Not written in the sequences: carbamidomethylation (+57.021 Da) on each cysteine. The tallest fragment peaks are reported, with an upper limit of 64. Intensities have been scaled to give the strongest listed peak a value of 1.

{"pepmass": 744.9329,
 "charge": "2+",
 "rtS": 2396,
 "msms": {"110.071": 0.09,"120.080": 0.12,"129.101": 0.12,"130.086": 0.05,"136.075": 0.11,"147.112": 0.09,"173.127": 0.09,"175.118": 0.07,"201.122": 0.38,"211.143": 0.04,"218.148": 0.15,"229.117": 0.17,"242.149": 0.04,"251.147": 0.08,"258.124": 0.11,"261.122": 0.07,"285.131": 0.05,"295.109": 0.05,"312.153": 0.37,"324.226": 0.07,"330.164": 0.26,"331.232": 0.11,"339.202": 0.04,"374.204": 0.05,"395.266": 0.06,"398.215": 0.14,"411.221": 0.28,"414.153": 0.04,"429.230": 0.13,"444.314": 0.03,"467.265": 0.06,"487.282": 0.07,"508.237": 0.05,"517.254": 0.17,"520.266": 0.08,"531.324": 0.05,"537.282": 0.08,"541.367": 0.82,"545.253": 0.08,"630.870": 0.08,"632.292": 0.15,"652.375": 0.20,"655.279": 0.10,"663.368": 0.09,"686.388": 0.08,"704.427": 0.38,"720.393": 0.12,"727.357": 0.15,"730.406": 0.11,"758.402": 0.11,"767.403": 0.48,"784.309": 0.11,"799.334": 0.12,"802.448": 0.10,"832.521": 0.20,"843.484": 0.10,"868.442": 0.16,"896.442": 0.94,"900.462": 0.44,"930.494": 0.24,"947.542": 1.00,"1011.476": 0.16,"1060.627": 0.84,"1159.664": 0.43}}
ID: DITVLDKYPLLAK
Probability correct: 0.99
Calculated mass: 1487.8599 Da | Matched intensity: 52% | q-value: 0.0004 | Source protein: GST C-terminal domain-containing protein (PPAR00522_LOCUS1047, A0A7S0UPD7) | Order not shown by the fragments: D1-I2
Identified fragments:
y1 147.112
y2 218.148
y3 331.232
y4 444.314
y5 541.367
y6 704.427
y7 832.521
y8 947.542
y9 1060.627
y11(2+) 630.870
b2 229.117
b3 330.164
b4 429.230
y1-H2O 129.101
y1-NH3 130.086
b3-H2O 312.153
b4-H2O 411.221
b8-H2O 930.494
b12-NH3(2+) 663.368
a2 201.122
internal-PL 211.143
internal-YP 261.122
internal-PLL 324.226
internal-YPL 374.204
imm Y 136.075

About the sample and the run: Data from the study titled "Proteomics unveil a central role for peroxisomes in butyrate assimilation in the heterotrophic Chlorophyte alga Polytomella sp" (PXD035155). Source species: Polytomella sp. SAG 198.80. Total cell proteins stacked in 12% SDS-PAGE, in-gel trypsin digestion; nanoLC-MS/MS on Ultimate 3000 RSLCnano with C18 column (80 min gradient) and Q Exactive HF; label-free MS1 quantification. Sample conditions: strain: SAG 198.80; material: cells; medium: HAP medium with acetate (1 gC/L); time: exponential growth phase. Proteins were cut into peptides with trypsin. Instrument for these spectra: Q Exactive HF.